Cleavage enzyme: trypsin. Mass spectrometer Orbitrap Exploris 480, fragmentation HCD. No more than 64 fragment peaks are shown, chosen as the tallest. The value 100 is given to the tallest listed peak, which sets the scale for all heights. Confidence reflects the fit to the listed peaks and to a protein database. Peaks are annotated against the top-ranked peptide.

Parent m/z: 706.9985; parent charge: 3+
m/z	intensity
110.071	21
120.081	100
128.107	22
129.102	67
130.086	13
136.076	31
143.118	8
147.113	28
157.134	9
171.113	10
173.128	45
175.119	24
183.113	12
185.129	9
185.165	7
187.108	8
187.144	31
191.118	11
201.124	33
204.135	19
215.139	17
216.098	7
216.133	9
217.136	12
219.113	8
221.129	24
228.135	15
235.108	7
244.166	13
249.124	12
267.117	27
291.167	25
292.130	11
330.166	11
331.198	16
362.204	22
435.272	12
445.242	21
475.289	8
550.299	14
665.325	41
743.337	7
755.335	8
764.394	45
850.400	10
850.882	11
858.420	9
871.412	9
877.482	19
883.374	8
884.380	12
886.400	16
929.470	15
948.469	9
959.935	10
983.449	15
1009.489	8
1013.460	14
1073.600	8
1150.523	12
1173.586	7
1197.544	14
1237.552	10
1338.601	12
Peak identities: y(1) (147.113); y(2) (204.135); y(3) (291.167); y(4) (362.204); y(5) (475.289); y(8) (850.400); y(9) (1013.460); y(10) (1150.523); y(11) (1237.552); y(12) (1338.601); y(13)^2+ (743.337); y(15)^2+ (850.882); y(16)^2+ (886.400); y(17)^2+ (959.935); b(2) (201.124); y(1)-H2O (129.102); y(1)-NH3 (130.086); y(2)-NH3 (187.108); b(2)-H2O (183.113); a(2) (173.128); IA-CO internal (157.134); IA internal (185.129); FA-CO internal (191.118); NT internal (216.098); FA internal (219.113); TF-CO internal (221.129); TF internal (249.124); imm H (110.071); imm F (120.081); imm Y (136.076)
Sequence: VTFANTFTSHYDEMIASGK
ID confidence: 99%
Elemental formula: C94H139N23O31S; Monoisotopic mass: 2117.9728 Da; Share of listed intensity explained: 54%; Backbone bonds with an ion: 14 of 18; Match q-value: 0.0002; Neutral mass: 2117.974 Da; Residues the ladder does not order: V1-T2, N5-T6, D12-M14